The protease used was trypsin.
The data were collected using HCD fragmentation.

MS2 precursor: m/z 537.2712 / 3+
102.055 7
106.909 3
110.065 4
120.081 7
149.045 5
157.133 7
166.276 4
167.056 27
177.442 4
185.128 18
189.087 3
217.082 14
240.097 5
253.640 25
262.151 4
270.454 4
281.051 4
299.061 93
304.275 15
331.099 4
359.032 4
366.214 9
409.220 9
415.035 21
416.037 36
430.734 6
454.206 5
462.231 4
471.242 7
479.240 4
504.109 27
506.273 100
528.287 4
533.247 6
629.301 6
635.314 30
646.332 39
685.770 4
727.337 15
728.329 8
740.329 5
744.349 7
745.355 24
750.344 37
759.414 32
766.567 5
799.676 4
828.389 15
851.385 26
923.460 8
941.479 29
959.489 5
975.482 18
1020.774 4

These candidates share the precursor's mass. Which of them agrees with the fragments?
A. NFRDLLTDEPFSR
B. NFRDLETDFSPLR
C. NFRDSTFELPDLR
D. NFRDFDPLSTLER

NFRDLLTDEPFSR, option A. Count of matched b and y ions: 12 for A, 2 for B, 1 for C and 1 for D.

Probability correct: 99%
Peak identities: y4 (506.273), b5 (646.332), y6 (750.344), b6 (759.414), y5 (635.314), y7 (851.385), y4 2+ (253.640), b8 (975.482), internal-TD (217.082), y3 (409.220), immonium F (120.081), immonium E (102.055), b7 2+ (430.734), b4 (533.247), b5-NH3 (629.301), b8-H2O 2+ (479.240), y2 (262.151), internal-TD-CO (189.087)